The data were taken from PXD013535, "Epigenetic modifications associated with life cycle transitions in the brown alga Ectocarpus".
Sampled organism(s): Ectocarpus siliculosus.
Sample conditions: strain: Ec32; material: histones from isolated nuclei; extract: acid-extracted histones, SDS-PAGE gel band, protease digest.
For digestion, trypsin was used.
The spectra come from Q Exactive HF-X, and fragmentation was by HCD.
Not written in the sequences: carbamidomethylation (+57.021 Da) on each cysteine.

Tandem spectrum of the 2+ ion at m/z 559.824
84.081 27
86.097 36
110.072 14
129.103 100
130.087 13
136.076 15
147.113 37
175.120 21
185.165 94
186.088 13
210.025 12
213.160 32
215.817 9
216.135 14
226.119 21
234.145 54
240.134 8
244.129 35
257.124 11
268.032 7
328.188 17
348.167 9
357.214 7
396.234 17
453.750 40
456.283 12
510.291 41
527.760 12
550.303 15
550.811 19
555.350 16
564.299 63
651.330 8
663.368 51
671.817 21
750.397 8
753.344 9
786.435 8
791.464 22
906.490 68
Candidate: VLDKVGSSVSK (high)
PTMs: none; Elemental formula: C48H87N13O17; Taxon: Ectocarpus siliculosus; Measured neutral mass: 1117.633 Da; Residues whose order the peaks leave open: G6-S8
Annotated peaks:
84.081 27 immonium K-NH3
86.097 36 immonium L/I
110.072 14 unassigned
129.103 100 y1-H2O
130.087 13 y1-NH3
136.076 15 unassigned
147.113 37 y1
175.120 21 unassigned
185.165 94 a2
186.088 13 unassigned
210.025 12 unassigned
213.160 32 b2
215.817 9 unassigned
216.135 14 y2-H2O
226.119 21 unassigned
234.145 54 y2
240.134 8 unassigned
244.129 35 int. DK
257.124 11 unassigned
268.032 7 unassigned
328.188 17 b3
348.167 9 unassigned
357.214 7 int. LDK
396.234 17 y8++
453.750 40 y9++
456.283 12 b4
510.291 41 y10++
527.760 12 unassigned
550.303 15 unassigned
550.811 19 unassigned
555.350 16 b5
564.299 63 y6
651.330 8 unassigned
663.368 51 y7
671.817 21 unassigned
750.397 8 unassigned
753.344 9 unassigned
786.435 8 b8
791.464 22 y8
906.490 68 y9